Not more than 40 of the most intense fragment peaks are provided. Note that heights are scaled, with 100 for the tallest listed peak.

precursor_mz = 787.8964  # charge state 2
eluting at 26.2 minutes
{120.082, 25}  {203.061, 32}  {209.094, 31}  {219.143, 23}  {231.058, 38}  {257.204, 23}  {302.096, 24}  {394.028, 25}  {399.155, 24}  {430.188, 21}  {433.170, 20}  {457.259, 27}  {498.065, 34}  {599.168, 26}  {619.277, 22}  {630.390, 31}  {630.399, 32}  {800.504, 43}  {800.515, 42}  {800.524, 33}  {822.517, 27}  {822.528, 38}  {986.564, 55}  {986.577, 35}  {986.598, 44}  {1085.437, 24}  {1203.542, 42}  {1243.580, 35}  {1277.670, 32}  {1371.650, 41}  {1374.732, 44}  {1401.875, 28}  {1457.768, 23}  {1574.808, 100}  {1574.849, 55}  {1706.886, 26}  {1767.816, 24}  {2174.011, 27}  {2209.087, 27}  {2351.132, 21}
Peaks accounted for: 203.06 a2, 231.06 b2, 302.10 b3, 630.39 y5, 800.50 y7, 986.58 y8
Suggested sequence: DDATDAWGIKVERV, probable, 90%
Modifications: none; Chemical formula: C68H107N19O24; Intensity explained: 15%; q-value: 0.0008; Protein match: Stomatin (STOM, P27105); Species: Homo sapiens; Measured neutral mass: 1573.778 Da; Order taken from the database: T4-A6, G8-I9, K10-V14

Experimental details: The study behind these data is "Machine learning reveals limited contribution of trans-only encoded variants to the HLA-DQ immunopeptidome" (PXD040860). Material from Homo sapiens was analysed. Was there a digestion step? No, the peptides were measured without protease treatment. Which instrument? TripleTOF 5600.